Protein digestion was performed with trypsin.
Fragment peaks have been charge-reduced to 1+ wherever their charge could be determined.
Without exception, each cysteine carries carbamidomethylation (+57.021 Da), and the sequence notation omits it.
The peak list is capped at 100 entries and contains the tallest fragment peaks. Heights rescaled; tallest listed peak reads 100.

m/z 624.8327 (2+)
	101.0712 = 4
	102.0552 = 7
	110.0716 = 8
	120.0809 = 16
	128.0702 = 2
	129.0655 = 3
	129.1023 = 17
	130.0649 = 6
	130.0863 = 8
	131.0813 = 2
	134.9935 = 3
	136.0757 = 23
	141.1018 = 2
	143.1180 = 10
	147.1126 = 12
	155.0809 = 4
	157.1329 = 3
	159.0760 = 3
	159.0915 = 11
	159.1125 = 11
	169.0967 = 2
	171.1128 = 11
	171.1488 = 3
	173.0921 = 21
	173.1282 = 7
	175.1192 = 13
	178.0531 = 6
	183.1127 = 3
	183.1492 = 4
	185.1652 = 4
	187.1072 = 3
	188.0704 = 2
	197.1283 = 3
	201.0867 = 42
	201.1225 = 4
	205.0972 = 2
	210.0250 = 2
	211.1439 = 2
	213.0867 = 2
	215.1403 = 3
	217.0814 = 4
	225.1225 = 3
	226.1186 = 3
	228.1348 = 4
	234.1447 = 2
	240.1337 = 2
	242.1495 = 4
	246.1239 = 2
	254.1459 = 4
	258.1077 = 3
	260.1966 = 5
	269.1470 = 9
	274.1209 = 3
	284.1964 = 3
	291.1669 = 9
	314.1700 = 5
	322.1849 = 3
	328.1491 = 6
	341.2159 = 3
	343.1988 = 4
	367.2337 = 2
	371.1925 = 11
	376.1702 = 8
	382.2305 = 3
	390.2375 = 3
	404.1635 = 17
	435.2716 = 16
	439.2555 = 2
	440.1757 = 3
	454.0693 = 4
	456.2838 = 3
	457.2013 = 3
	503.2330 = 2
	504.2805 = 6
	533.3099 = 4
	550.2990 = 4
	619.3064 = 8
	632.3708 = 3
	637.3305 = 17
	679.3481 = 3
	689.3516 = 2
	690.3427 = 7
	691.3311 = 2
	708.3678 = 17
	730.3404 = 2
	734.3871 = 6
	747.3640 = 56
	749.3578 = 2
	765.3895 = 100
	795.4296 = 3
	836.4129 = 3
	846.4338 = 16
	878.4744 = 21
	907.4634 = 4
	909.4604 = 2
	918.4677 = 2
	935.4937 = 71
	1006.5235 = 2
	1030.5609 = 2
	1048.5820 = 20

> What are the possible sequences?
1. AELGLGASDLFR: almost certain, 99%

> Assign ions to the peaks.
int(GA-28) (101.07), Imm-E (102.06), Imm-F (120.08), int(GA) (129.07), int(AS-28) (131.08), int(LG-28) (143.12), int(AS) (159.08), int(LG) (171.11), a2 (173.09), y1 (175.12), b2 (201.09), int(GLG) (228.13), int(LGA) (242.15), int(LGL) (284.20), b3 (314.17), y2 (322.18), int(LGLG) (341.22), a4 (343.20), b4 (371.19), y3 (435.27), y4 (550.30), y5 (637.33), y6 (708.37), y7 (765.39), y8 (878.47), b10-18 (909.46), y9-17 (918.47), y9 (935.49), y10-18 (1030.56), y10 (1048.58)

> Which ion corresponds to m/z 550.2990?
m/z 550.2990 is due to y4, that is, the last 4 residues (DLFR), charge 1+.